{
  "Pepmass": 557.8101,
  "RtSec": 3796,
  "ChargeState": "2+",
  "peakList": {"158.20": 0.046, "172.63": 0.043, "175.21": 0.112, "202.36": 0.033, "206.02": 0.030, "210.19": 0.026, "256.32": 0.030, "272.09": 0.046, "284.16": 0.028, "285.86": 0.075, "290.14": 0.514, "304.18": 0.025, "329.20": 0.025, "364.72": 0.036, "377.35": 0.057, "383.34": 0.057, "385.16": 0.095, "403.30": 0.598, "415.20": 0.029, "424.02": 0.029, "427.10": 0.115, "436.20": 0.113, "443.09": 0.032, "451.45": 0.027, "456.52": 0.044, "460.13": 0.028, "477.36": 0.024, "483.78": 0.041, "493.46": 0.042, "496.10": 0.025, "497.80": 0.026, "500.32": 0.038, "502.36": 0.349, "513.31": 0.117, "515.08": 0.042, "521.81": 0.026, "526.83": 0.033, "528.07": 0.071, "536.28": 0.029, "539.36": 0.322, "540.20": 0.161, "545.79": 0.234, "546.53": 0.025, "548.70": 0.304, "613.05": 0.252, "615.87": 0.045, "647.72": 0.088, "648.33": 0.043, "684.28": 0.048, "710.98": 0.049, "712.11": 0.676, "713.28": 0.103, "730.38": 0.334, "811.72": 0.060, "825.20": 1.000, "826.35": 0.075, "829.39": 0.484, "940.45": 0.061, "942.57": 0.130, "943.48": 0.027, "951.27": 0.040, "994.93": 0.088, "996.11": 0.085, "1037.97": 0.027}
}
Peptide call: [Carbamyl]-EIVDLVLDR (confidence 90%)
Calculated monoisotopic mass: 1113.6030 Da; Share of listed intensity explained: 66%
Peak labels:
* 175.21 = y1
* 272.09 = y2-H2O
* 290.14 = y2
* 385.16 = b3
* 403.30 = y3
* 500.32 = b4
* 502.36 = y4
* 548.70 = parent-H2O^2
* 613.05 = b5
* 712.11 = b6
* 713.28 = b6 M+1
* 730.38 = y6
* 825.20 = b7
* 826.35 = b7 M+1
* 829.39 = y7
* 940.45 = b8
* 942.57 = y8
* 943.48 = y8 M+1

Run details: The sample derives from Mus musculus. Conditions of this sample: run type: fraction series; material: testis; extract: phosphopeptides, SCX-IMAC enrichment; fraction: 3. Digestion protease: trypsin. The measurements used LTQ Orbitrap as the mass spectrometer and CID for fragmentation. Fragment masses are of low resolution, good to about 0.5 m/z.